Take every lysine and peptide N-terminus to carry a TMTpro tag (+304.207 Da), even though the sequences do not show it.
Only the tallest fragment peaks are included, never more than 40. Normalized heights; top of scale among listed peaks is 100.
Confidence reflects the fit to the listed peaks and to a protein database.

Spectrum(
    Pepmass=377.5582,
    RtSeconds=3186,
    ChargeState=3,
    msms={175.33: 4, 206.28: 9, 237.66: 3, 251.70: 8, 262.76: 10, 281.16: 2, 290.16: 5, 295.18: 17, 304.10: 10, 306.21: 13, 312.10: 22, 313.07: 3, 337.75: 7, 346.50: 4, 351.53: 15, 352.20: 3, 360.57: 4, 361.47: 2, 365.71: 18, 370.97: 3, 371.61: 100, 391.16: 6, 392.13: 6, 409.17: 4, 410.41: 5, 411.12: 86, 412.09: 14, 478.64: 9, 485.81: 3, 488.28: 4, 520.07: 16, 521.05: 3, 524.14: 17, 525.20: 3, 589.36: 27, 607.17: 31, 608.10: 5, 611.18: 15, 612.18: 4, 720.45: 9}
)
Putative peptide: SNTLVHR [0.60]; or SNLTVHR [0.15]
Labelled peaks (best match): 206.28 [y3^2]; 262.76 [y4^2]; 304.10 [y5-18^2 or b3^2]; 312.10 [y2]; 351.53 [b4-18^2]; 360.57 [b4^2]; 371.61 [prec-18^3]; 411.12 [y3]; 412.09 [y3 iso1]; 478.64 [b6^2]; 524.14 [y4]; 525.20 [y4 iso1]; 607.17 [b3]; 608.10 [b3 iso1]; 720.45 [b4]

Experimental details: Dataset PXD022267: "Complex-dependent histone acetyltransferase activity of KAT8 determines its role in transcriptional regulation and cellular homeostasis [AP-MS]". Sample species: Homo sapiens. The sample: strain: THP-1; material: cells, anti-FLAG immunoprecipitate; treatment: anti-FLAG pull-down; mixed bait: parental, FLAG-KANSL2, FLAG-KANSL3, FLAG-KAT8. Cleaved with trypsin. The mass spectrometer used was Orbitrap Fusion Lumos, with CID as the fragmentation method. Fragment m/z values are accurate only to about 0.5.